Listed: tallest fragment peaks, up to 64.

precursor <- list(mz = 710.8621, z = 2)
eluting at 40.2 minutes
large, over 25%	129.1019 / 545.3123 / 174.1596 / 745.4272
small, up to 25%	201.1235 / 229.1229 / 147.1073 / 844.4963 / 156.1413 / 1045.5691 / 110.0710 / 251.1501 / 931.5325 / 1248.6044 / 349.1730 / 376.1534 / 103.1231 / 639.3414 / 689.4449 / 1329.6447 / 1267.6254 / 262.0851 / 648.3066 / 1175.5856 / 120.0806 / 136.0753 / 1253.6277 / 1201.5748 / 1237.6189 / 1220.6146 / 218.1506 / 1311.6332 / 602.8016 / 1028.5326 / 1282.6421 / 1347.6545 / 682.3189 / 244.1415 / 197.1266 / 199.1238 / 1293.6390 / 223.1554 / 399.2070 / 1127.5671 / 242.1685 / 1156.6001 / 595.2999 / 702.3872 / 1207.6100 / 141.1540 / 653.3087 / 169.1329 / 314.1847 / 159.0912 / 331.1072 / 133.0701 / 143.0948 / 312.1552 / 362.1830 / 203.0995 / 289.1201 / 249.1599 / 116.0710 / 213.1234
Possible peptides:
1. DIM(ox)NSVSIPVMAK (secure)
Modified residues: oxidation on M3
Calculated monoisotopic mass: 1419.7102 Da
Mass error: -0.4 ppm
Intensity explained: 42%
Bond coverage: 6 of 12
Observed mass: 1419.710 Da
Residues whose order the peaks leave open: D1-M3, S7-I8, P9-M11, A12-K13
Explained peaks: 129.1019 is y1-H2O, 201.1235 is a2, 218.1506 is y2, 312.1552 is b3-CH4SO, 376.1534 is b3, 399.2070 is internal PVMA, 545.3123 is y5, 745.4272 is y7, 844.4963 is y8, 931.5325 is y9, 1045.5691 is y10, 1175.5856 is y11-NH3

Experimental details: The digesting enzyme was trypsin.